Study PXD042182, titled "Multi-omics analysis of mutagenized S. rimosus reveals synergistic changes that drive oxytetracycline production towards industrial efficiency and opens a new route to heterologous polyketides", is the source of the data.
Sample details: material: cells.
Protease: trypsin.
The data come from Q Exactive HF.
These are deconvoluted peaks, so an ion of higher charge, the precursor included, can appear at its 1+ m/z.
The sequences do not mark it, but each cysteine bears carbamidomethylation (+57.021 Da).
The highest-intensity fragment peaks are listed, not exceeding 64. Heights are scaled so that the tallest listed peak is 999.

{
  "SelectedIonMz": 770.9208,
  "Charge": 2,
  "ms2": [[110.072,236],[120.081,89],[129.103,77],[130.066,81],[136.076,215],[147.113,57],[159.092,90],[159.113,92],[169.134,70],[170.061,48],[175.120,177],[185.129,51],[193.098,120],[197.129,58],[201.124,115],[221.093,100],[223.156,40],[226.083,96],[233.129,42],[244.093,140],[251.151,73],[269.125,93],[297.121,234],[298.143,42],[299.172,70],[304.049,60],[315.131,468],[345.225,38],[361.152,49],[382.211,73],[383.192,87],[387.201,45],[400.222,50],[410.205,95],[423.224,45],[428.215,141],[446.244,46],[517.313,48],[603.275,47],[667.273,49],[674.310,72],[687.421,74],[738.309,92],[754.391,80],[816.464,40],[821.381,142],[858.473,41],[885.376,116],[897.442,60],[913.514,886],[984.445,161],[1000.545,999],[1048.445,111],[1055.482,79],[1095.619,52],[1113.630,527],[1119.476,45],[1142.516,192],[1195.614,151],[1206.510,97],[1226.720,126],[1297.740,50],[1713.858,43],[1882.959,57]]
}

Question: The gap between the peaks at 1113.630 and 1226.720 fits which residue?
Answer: Observed 113.090, residue mass 113.084, matched to leucine or isoleucine (L/I).

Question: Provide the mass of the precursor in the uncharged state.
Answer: 1539.827 Da, from (m/z − 1.00728) × 2.

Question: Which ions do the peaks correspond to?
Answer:
y1+ +R 175.120
y3+ +GL 345.225
y5+ +TA 517.313
y7+ +AV 687.421
y8+ +E 816.464
y9+ +P 913.514
y10+ +S 1000.545
y11+ +L 1113.630
y12+ +L 1226.720
b2+ +EN 244.093
b3+ +A 315.131
b4+ +L 428.215
y8-NH3++ 400.222
y11-H2O+ 1095.619
b2-H2O+ 226.083
b3-H2O+ 297.121
b4-H2O+ 410.205
AL internal 185.129
LS internal 201.124
PEA internal 298.143
NAL internal 299.172

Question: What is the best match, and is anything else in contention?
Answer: ENALLSPEAVTAGLR
Certainty: confident

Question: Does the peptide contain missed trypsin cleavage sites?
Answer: There are none.